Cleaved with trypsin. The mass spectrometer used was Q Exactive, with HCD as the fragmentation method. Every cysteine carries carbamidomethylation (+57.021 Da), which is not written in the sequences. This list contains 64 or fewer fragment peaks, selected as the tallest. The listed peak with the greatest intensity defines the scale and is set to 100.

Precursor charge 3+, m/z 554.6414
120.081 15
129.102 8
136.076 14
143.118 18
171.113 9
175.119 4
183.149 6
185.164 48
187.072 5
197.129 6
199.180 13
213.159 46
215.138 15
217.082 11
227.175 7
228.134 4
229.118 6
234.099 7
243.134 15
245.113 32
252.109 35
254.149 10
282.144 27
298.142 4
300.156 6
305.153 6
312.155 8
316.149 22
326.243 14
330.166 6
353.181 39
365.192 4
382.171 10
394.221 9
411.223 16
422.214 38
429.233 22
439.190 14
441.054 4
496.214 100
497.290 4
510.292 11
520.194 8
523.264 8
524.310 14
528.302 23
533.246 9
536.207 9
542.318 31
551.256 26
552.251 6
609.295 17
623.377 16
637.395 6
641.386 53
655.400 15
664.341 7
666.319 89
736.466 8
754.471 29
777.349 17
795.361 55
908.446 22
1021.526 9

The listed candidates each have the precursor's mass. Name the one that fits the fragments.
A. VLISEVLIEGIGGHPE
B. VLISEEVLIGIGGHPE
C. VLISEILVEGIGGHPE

A, that is, VLISEVLIEGIGGHPE.

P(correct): 0.99
Peak labels: 143.118 (internal GI-CO), 171.113 (internal GI), 185.164 (a2), 187.072 (internal EG), 199.180 (internal LI-CO), 213.159 (b2), 215.138 (internal IE-CO), 217.082 (internal SE), 227.175 (internal LI), 228.134 (internal GIG), 229.118 (internal EV), 243.134 (internal IE), 245.113 (y2), 252.109 (internal GGH), 282.144 (internal IEG-H2O), 300.156 (internal IEG), 305.153 (y6^2), 312.155 (internal ISE-H2O), 316.149 (internal SEV), 326.243 (b3), 330.166 (internal ISE), 365.192 (internal IGGH), 382.171 (y3), 429.233 (internal ISEV), 439.190 (y4), 496.214 (y5), 524.310 (b5-H2O), 542.318 (b5), 609.295 (y6), 623.377 (b6-H2O), 641.386 (b6), 666.319 (y7), 736.466 (b7-H2O), 754.471 (b7), 777.349 (y8-H2O), 795.361 (y8), 908.446 (y9), 1021.526 (y10)